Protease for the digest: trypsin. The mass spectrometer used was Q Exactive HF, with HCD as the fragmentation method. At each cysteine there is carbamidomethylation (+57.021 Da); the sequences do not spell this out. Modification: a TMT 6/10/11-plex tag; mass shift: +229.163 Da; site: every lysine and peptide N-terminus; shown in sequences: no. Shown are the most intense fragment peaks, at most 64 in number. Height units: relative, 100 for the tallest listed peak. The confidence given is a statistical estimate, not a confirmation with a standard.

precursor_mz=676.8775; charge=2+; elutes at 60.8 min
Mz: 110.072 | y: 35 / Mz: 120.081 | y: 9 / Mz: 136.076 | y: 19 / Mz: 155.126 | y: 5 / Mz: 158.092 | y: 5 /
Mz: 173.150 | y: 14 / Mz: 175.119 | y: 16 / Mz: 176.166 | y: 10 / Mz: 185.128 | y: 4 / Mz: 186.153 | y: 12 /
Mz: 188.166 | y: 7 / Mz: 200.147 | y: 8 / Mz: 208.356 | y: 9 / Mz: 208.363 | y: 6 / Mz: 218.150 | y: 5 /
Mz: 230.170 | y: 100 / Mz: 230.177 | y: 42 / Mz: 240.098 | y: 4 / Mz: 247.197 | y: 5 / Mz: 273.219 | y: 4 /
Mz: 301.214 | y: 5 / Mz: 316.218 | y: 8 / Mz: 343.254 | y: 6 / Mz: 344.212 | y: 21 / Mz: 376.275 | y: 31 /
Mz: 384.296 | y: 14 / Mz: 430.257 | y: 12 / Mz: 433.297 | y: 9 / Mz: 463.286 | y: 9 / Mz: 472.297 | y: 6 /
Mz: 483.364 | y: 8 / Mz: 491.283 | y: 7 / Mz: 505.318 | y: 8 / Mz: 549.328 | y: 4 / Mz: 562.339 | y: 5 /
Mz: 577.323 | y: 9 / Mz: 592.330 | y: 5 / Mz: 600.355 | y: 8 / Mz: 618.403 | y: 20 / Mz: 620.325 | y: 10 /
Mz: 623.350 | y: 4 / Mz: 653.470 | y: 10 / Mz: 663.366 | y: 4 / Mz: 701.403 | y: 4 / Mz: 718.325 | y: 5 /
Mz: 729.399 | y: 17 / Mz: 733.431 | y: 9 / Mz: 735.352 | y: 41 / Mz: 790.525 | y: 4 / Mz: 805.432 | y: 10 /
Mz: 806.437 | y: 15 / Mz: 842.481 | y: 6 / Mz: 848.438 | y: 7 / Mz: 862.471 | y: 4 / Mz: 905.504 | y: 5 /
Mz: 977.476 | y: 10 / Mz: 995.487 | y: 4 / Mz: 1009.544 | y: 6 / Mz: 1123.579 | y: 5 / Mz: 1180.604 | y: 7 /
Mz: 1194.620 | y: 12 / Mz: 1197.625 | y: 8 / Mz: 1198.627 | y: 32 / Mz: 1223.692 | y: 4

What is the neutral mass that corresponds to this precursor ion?
Multiplying (m/z − 1.00728) by 2 gives a neutral mass of 1351.740 Da.

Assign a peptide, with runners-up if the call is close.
{"NFEDLEK": "99%"}

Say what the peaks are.
y1 376.28, y2 505.32, y3 618.40, y4 733.43, y5 862.47, y6 1009.54, b1 344.21, b2 491.28, b3 620.33, b4 735.35, b5 848.44, b6 977.48, b4-NH3 718.33, a1 316.22, a2 463.29, a3 592.33, imm(F) 120.08, cleaved tag 230.17

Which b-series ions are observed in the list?
b1, b2, b3, b4, b5 and b6.

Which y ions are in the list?
y1, y2, y3, y4, y5 and y6.

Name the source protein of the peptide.
Nexilin (NEXN, Q0ZGT2), residues 188 to 194.